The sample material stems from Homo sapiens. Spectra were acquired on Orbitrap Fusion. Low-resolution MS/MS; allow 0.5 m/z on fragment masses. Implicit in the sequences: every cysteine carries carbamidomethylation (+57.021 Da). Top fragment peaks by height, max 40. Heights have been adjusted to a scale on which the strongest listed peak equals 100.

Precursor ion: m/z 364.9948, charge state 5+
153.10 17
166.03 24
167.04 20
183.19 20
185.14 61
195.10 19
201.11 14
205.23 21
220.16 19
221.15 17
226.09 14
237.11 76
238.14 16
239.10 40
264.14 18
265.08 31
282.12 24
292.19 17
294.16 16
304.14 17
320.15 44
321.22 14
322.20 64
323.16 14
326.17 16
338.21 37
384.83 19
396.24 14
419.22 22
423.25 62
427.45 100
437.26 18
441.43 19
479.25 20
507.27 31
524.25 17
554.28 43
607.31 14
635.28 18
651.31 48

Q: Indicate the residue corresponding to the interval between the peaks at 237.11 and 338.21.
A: Gap of 101.10 observed, consistent with residue mass 101.05 for threonine (T).

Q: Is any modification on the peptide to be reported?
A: Yes, report a heavy SILAC label on R7 and a heavy SILAC label on R15.

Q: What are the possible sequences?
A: VHTVVDR[+10.0083]PQQPMTHR[+10.0083] [0.99]

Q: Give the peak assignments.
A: [(185.14, "y1"), (237.11, "b2"), (304.14, "y2-H2O"), (320.15, "b3-H2O"), (322.20, "y2"), (326.17, "b6^2 or y5^2"), (338.21, "b3"), (419.22, "b4-H2O"), (423.25, "y3"), (437.26, "b4"), (554.28, "y4"), (651.31, "y5 or b6")]

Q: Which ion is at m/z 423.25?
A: The ion y3 gives the peak at m/z 423.25; it corresponds to the last 3 residues (THR), charge 1+.

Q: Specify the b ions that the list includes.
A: b2, b3 and b4.

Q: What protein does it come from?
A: BAG family molecular chaperone regulator 3 (BAG3, O95817), residues 295 to 309.